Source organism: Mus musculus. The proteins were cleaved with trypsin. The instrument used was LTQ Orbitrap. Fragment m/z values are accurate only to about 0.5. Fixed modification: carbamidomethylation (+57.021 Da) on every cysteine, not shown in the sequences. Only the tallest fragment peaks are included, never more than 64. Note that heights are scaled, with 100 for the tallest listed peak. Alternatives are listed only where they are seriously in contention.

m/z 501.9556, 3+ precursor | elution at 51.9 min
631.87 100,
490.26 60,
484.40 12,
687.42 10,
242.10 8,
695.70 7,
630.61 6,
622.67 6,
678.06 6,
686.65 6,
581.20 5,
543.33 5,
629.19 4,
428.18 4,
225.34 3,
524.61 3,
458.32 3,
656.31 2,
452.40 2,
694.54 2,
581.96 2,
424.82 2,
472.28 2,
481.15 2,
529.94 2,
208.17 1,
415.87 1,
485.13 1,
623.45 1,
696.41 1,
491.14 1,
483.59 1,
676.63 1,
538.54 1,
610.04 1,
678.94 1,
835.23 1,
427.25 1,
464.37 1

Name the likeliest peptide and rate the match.
1) LQTLK[+6.0201]EELDFQK[+6.0201] 0.99

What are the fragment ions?
631.87 y10++ | 242.10 b2+ | 695.70 y11++ | 581.20 y9++ | 543.33 y4+ | 428.18 y3+ | 524.61 y8++ | 656.31 y5+

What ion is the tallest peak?
The peak at m/z 631.87 is the ion y10++, which here means the last 10 residues (TLKEELDFQK), charge 2+.